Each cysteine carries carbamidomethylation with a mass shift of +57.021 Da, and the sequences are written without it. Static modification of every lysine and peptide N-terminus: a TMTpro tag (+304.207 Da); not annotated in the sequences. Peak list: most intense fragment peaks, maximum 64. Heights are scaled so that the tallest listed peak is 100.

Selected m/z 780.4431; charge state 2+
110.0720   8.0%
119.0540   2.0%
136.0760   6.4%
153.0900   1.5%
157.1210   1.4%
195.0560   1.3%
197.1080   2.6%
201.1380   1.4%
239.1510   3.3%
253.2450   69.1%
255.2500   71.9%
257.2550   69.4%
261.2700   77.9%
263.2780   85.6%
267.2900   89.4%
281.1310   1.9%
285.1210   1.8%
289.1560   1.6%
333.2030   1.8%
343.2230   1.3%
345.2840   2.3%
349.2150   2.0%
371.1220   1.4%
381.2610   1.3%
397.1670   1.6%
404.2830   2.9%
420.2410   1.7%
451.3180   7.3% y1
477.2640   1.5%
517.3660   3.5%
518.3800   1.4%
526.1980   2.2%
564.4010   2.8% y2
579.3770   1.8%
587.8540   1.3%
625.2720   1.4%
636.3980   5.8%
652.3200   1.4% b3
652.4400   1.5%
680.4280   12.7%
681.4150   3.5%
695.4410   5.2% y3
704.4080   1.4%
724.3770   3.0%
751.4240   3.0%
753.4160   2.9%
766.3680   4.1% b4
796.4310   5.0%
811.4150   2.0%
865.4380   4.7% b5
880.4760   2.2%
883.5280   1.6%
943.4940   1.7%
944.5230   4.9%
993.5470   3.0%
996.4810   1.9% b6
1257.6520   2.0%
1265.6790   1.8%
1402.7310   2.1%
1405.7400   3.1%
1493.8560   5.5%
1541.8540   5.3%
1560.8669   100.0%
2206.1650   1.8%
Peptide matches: {"SEMNVMIK": "90%"}
PTMs: only the fixed ones; Chemical formula: C55[13C]14H120N12[15N]4O19S2; Precursor error: +0.5 ppm; Cleavages seen: 5 of 7; Source protein: Inositol-1-monophosphatase (Impa1, A0A8C2N6V6); Protein positions: 29-36; Residues whose order the peaks leave open: S1-M3
Further peaks fit a co-eluting peptide: VIYPTDSQGQFCGQK (3+), giving b2 517.3660, y2 579.3770, y3 636.3980, b3 680.4280, y4 796.4310, y5 943.4940, b6 993.5470

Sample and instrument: The sample was sourced from Cricetulus griseus. Sample conditions: run type: fraction series; strain: CHO-K1 GS; material: cells; extract: tryptic peptides, high pH reversed-phase fraction; fraction: fraction 3. Enzyme used for proteolysis: trypsin. Tandem mass spectra were obtained on timsTOF Pro.